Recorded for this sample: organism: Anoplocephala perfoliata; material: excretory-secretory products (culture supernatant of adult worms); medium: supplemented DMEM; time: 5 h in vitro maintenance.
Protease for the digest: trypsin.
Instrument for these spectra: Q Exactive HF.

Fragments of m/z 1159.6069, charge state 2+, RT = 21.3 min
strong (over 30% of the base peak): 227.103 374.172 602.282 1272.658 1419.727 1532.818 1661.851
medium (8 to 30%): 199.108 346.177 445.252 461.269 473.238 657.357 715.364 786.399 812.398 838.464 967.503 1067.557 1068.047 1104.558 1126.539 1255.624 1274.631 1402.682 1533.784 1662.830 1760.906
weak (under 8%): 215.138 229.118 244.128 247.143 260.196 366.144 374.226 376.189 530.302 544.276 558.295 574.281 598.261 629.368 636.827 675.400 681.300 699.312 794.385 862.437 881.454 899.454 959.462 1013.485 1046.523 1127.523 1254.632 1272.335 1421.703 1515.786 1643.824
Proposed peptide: ALPEFVEIFPAHEYTLSNLK
Estimated confidence: almost certain, 99%
Monoisotopic mass: 2317.1994 Da; Precursor error: -0.1 ppm; Matched intensity: 75%; Order taken from the database: A1-L2, P3-F5, P10-A11, T15-L16, S17-N18, L19-K20
Fragment ions:
260.196 y2
461.269 y4
675.400 y6
838.464 y7
967.503 y8
1104.558 y9
1272.658 y11
636.827 y11++
1419.727 y12
1532.818 y13
1661.851 y14
1760.906 y15
1067.557 y18++
558.295 b5
657.357 b6
786.399 b7
1643.824 b14
1254.632 y11-H2O
1255.624 y11-NH3
1402.682 y12-NH3
1515.786 y13-NH3
199.108 internal PE-CO
215.138 internal TL
227.103 internal PE
229.118 internal VE
247.143 internal FV
374.172 internal PEF
473.238 internal PEFV
598.261 internal PAHEY
602.282 internal PEFVE
715.364 internal PEFVEI